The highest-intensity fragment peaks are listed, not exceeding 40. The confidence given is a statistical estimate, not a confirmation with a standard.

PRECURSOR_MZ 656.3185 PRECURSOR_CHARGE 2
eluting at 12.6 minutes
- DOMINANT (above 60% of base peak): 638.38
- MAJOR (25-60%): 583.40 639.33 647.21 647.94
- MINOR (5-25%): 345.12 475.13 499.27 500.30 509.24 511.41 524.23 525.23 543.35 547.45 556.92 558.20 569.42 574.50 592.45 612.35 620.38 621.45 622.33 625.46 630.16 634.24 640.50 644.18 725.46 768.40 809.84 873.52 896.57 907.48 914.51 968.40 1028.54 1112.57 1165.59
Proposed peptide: AQDTQEKLNHQ (0.99)
Modified residues: none; Chemical formula: C53H86N18O21; Monoisotopic mass: 1310.6215 Da; Mass error: +0.7 ppm; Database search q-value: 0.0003; Species: Homo sapiens; Specificity: one end was not made by the enzyme; Order not fixed by the main ion series: A1-Q2, T4-Q5
Peak assignments:
| m/z | ion |
|---|---|
| 499.27 | y8^2 |
| 511.41 | y4 |
| 556.92 | y9^2 |
| 583.40 | b10^2 |
| 622.33 | y5-17 |
| 639.33 | y5 |
| 640.50 | y5 13C |
| 647.21 | parent-18^2 |
| 768.40 | y6 |
| 914.51 | b8 |
| 1028.54 | b9 |
| 1112.57 | y9 |
| 1165.59 | b10 |

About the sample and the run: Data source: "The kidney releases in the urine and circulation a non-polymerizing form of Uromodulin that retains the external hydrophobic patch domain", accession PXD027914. The sample is from Homo sapiens. Experimental condition: method: Orbitrap Fusion Lumos, chymotrypsin digest, CID. Protein cleavage by chymotrypsin. Which fragmentation method? CID. Low-resolution MS/MS; allow 0.5 m/z on fragment masses.